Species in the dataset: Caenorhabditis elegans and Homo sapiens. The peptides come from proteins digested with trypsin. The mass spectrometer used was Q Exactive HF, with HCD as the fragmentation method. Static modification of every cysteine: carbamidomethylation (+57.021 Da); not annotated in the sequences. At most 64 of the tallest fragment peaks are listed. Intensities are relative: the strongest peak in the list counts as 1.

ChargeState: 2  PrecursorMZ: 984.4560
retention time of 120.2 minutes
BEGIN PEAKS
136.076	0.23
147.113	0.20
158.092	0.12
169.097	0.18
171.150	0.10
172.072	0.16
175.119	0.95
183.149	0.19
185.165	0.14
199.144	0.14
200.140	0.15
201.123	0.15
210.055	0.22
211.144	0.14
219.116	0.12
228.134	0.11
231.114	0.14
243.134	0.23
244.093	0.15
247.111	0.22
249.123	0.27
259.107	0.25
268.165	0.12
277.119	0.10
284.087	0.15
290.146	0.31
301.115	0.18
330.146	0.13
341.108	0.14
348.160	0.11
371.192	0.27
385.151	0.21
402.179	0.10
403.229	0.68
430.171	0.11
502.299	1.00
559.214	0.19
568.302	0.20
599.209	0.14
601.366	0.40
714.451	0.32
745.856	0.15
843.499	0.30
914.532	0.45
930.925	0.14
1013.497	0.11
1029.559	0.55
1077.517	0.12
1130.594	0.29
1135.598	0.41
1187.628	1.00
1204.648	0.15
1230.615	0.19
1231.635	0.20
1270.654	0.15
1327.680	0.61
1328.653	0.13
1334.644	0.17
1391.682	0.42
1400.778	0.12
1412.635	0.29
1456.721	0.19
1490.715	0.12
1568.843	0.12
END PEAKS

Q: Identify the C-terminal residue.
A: Arginine, R.

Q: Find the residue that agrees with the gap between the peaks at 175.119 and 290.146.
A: The interval measures 115.027 and matches aspartate (D), residue mass 115.027.

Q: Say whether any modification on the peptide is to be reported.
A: Yes, the peptide has oxidation on M7.

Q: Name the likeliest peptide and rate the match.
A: EFGNEGM[+15.9949]GTDAELVVLDR
Match confidence: confident
Not ruled out: none

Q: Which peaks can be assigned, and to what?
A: {"158.092": "y1-NH3", "171.150": "internal-VV-CO", "172.072": "internal-GN", "175.119": "y1", "199.144": "internal-VV", "243.134": "internal-EL", "244.093": "internal-NE", "249.123": "a2", "259.107": "b2-H2O", "277.119": "b2", "290.146": "y2", "301.115": "internal-GNE", "403.229": "y3", "430.171": "b4-H2O", "502.299": "y4", "559.214": "b5-H2O", "601.366": "y5", "714.451": "y6", "843.499": "y7", "914.532": "y8", "1029.559": "y9", "1187.628": "y11", "1327.680": "y13-CH4SO", "1391.682": "y13", "1456.721": "y14-CH4SO"}

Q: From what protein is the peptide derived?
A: Syntaxin-binding protein 1 (uncp-18, O44412, Caenorhabditis elegans), residues 202 to 219.

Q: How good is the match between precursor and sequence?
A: Compared with the calculated m/z (984.4544), the error amounts to +1.6 ppm.

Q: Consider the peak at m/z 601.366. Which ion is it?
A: The peak at m/z 601.366 is y5: the last 5 residues (VVLDR), charge 1+.

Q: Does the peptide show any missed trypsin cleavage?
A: Count: 0.